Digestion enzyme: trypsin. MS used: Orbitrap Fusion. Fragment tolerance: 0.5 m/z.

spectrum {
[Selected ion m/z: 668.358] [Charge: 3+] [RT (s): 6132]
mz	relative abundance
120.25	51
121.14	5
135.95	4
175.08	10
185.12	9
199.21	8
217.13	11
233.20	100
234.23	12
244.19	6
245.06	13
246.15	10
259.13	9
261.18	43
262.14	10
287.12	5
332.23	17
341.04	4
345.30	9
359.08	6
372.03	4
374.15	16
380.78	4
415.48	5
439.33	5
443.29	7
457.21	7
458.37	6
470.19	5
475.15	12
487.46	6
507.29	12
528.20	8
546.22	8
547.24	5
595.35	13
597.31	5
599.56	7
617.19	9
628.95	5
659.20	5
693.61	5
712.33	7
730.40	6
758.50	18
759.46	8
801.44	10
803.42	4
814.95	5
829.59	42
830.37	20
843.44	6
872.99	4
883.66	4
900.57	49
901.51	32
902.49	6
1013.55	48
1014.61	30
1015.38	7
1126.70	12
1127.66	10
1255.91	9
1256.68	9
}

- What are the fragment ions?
  175.08 y1, 246.15 y2, 345.30 y3, 595.35 y5, 758.50 y6, 829.59 y7, 415.48 y7^2+, 900.57 y8, 1013.55 y9, 507.29 y9^2+, 1126.70 y10, 261.18 b2, 332.23 b3, 730.40 b7-H2O, 233.20 a2, 120.25 imm(F), 135.95 imm(Y), 759.46 y6 isotope, 901.51 y8 isotope, 1014.61 y9 isotope, 1127.66 y10 isotope

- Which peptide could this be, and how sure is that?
  FLAATDEEILAAYHLVAR
P(correct): 0.99
Other candidates: n/a

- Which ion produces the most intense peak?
  The peak at m/z 233.20 is a2: the first 2 residues (FL), charge 1+, minus CO.